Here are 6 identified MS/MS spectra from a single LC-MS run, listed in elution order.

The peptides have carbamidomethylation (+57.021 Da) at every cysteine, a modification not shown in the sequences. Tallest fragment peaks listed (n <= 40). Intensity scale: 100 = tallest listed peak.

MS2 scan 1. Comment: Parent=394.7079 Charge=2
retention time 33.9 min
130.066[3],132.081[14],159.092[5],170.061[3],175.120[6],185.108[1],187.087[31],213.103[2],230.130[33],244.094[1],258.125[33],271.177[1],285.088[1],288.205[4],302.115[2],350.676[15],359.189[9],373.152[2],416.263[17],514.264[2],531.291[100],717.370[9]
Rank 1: AWDQLR
Certainty: very strong
Matched intensity: 81%
Protein: Coiled-coil domain-containing protein 120 (CCDC120, Q96HB5)
Taxon: Homo sapiens
Peak identities:
* 159.092 = imm. W
* 175.120 = y1
* 230.130 = a2
* 244.094 = DQ internal
* 258.125 = b2
* 271.177 = y2-NH3
* 288.205 = y2
* 302.115 = WD internal
* 350.676 = y5-NH3++
* 359.189 = y5++
* 373.152 = b3
* 416.263 = y3
* 514.264 = y4-NH3
* 531.291 = y4
* 717.370 = y5

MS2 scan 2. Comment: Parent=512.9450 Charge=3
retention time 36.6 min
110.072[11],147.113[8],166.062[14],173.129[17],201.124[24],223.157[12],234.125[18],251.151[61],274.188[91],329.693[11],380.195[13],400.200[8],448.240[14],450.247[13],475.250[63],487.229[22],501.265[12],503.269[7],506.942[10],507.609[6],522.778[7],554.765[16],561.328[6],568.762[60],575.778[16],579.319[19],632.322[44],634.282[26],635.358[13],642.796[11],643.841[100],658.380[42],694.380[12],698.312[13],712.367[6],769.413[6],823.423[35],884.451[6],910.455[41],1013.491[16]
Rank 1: LHELEEQLRDVR
Certainty: strong
Matched intensity: 47%
Protein: Coiled-coil domain-containing protein 120 (CCDC120, Q96HB5)
Taxon: Homo sapiens
Peak identities:
* 110.072 = imm. H
* 223.157 = a2
* 251.151 = b2
* 274.188 = y2
* 380.195 = b3
* 475.250 = y11+++
* 506.942 = precursor-H2O+++
* 522.778 = y8++
* 579.319 = y9++
* 632.322 = b10++
* 643.841 = y10++
* 712.367 = y11++

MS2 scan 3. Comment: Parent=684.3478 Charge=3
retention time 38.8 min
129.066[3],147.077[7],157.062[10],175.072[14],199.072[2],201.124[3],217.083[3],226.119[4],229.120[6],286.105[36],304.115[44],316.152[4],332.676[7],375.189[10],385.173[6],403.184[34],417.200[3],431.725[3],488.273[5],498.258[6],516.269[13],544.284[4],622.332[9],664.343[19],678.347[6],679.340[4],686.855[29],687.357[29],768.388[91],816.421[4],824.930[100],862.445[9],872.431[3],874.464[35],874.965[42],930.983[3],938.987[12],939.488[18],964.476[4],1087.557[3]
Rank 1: SSEVLYERPQPTPAFSSR
Certainty: very strong
Matched intensity: 98%
Protein: Coiled-coil domain-containing protein 120 (CCDC120, Q96HB5)
Taxon: Homo sapiens
Peak identities:
* 147.077 = a2
* 157.062 = b2-H2O
* 175.072 = b2
* 199.072 = SE-H2O internal
* 201.124 = EV-CO internal
* 217.083 = SE internal
* 226.119 = PQ internal
* 229.120 = EV internal
* 286.105 = b3-H2O
* 304.115 = b3
* 316.152 = SEV internal
* 332.676 = y6++
* 375.189 = a4
* 385.173 = b4-H2O
* 403.184 = b4
* 431.725 = y8++
* 488.273 = a5
* 498.258 = b5-H2O
* 516.269 = b5
* 544.284 = y10++
* 622.332 = y11++
* 664.343 = y6
* 678.347 = precursor-H2O+++
* 686.855 = y12++
* 687.357 = y12++ isotope
* 768.388 = y13++
* 816.421 = y14-NH3++
* 824.930 = y14++
* 862.445 = y8
* 874.464 = y15++
* 874.965 = y15++ isotope
* 938.987 = y16++
* 939.488 = y16++ isotope
* 964.476 = b8
* 1087.557 = y10

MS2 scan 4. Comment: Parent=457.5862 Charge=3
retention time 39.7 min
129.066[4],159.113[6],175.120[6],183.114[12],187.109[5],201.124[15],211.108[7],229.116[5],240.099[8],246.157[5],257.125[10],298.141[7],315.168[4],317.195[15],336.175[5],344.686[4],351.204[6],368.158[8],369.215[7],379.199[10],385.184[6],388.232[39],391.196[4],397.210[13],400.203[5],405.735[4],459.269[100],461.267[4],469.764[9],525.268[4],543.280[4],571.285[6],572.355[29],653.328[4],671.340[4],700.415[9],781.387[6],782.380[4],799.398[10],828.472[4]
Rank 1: EVSVQQQIAAAAR
Certainty: very strong
Matched intensity: 76%
Protein: Coiled-coil domain-containing protein 120 (CCDC120, Q96HB5)
Taxon: Homo sapiens
Peak identities:
* 159.113 = VS-CO internal
* 175.120 = y1
* 187.109 = VS internal
* 201.124 = a2
* 211.108 = b2-H2O
* 229.116 = b2
* 246.157 = y2
* 257.125 = QQ internal
* 298.141 = b3-H2O
* 315.168 = SVQ internal
* 317.195 = y3
* 385.184 = QQQ internal
* 388.232 = y4
* 397.210 = b4-H2O
* 459.269 = y5
* 525.268 = b5-H2O
* 543.280 = b5
* 572.355 = y6
* 653.328 = b6-H2O
* 671.340 = b6
* 700.415 = y7
* 781.387 = b7-H2O
* 799.398 = b7
* 828.472 = y8

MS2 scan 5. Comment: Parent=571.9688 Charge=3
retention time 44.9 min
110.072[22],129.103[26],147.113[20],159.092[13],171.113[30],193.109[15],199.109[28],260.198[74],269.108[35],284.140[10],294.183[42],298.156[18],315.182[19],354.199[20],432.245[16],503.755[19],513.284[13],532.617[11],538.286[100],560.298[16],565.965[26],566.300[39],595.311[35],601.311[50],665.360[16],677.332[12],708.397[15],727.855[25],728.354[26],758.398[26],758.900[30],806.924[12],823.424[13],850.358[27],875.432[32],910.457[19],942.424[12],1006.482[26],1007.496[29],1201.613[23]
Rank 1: TPWKPPPSDLYGDLK
Certainty: very strong
Matched intensity: 75%
Protein: Coiled-coil domain-containing protein 120 (CCDC120, Q96HB5)
Taxon: Homo sapiens
Peak identities:
* 129.103 = y1-H2O
* 147.113 = y1
* 159.092 = imm. W
* 171.113 = a2
* 199.109 = b2
* 260.198 = y2
* 284.140 = PW internal
* 298.156 = y5++
* 315.182 = WK internal
* 354.199 = b6++
* 432.245 = y4
* 503.755 = b9++
* 513.284 = b4
* 538.286 = y14+++
* 560.298 = b10++
* 565.965 = precursor-H2O+++
* 566.300 = precursor-H2O+++ isotope
* 595.311 = y5
* 601.311 = y11++
* 665.360 = y12++
* 708.397 = y6
* 727.855 = b13++
* 728.354 = b13++ isotope
* 758.398 = y13++
* 758.900 = y13++ isotope
* 806.924 = y14++
* 823.424 = y7
* 910.457 = y8
* 1201.613 = y11

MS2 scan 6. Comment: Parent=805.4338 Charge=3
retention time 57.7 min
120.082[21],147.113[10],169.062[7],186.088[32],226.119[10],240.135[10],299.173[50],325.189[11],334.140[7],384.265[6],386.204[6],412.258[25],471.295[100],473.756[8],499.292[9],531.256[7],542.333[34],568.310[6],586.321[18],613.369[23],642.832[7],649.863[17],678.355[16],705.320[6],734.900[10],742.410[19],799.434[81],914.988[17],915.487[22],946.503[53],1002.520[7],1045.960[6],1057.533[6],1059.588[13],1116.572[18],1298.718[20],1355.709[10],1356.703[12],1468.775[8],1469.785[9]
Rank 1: GQLISSPTFNAPAALFGEAAPQVK
Certainty: very strong
Matched intensity: 92%
Protein: Coiled-coil domain-containing protein 120 (CCDC120, Q96HB5)
Taxon: Homo sapiens
Peak identities:
* 120.082 = imm. F
* 147.113 = y1
* 169.062 = b2-NH3
* 186.088 = b2
* 226.119 = PQ internal
* 240.135 = APA internal
* 299.173 = b3
* 325.189 = PQV internal
* 334.140 = FGE internal
* 384.265 = a4
* 412.258 = b4
* 471.295 = y4
* 473.756 = y9++
* 499.292 = b5
* 531.256 = PTFNA internal
* 542.333 = y5
* 568.310 = b6-H2O
* 586.321 = b6
* 613.369 = y6
* 649.863 = y13++
* 742.410 = y7
* 799.434 = y8
* 914.988 = y18++
* 915.487 = y18++ isotope
* 946.503 = y9
* 1059.588 = y10
* 1116.572 = b11
* 1298.718 = y13
* 1355.709 = b14
* 1356.703 = b14 isotope
* 1468.775 = b15
* 1469.785 = b15 isotope

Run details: The specimen is from Homo sapiens. The proteins underwent trypsin digestion. Fragmented by HCD.